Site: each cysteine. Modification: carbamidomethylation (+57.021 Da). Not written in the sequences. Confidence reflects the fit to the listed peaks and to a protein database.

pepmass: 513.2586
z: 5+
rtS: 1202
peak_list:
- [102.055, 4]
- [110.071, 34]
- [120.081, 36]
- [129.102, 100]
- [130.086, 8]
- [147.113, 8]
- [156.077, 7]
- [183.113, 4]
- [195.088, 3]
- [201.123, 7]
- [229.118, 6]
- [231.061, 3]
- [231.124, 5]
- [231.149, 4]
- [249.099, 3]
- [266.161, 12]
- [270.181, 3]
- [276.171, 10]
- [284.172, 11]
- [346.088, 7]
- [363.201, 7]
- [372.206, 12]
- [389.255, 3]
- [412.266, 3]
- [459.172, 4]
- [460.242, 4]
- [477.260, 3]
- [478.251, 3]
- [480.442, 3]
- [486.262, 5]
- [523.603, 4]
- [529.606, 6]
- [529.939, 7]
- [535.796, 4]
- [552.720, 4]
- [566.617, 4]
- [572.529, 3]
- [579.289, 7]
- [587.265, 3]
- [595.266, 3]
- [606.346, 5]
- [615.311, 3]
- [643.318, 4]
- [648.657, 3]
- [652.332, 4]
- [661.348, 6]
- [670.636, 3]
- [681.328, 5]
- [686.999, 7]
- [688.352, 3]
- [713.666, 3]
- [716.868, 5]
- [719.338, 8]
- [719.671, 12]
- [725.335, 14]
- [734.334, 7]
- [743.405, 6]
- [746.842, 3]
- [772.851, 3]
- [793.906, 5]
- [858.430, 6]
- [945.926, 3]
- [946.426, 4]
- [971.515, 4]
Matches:
#1 FKLDDDLEHQGGHVLDHGHKHK: 0.99
Calculated monoisotopic mass: 2561.2524 Da
Explained intensity: 75%
Bonds covered: 15 of 21
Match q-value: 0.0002
Protein: Kininogen-1 (KNG1, P01042)
Observed mass: 2561.257 Da
Stretches of unproven order: F1-K2, L7-E8, H9-Q10, G11-H13, G18-H19
Assigned peaks: immonium E 102.06 | immonium H 110.07 | immonium F 120.08 | y1-H2O+ 129.10 | y1-NH3+ 130.09 | y1+ 147.11 | internal-GH 195.09 | internal-LD-CO 201.12 | internal-LD 229.12 | internal-DD 231.06 | y2-H2O+ 266.16 | b2+ 276.17 | y2+ 284.17 | internal-DDD 346.09 | y6++ 372.21 | b3+ 389.26 | y3+ 412.27 | internal-LDDD 459.17 | internal-HGHK 460.24 | y8-H2O++ 477.26 | y8++ 486.26 | y14+++ 529.61 | y14+++ isotope 529.94 | y9++ 535.80 | y5+ 606.35 | y17+++ 648.66 | y12++ 661.35 | y18+++ 687.00 | y13-NH3++ 716.87 | y19+++ 725.34 | b6+ 734.33 | y6+ 743.41 | b13++ 746.84 | y14++ 793.91 | y7+ 858.43 | y8+ 971.52

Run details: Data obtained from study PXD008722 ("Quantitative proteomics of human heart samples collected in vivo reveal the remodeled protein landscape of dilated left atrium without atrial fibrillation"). Sample organism: Homo sapiens. Sample details: material: right atrium biopsy; clinical group: mitral valve regurgitation; fraction: 8. The proteins were cleaved with trypsin. Fragmentation by HCD; spectra measured on Q Exactive.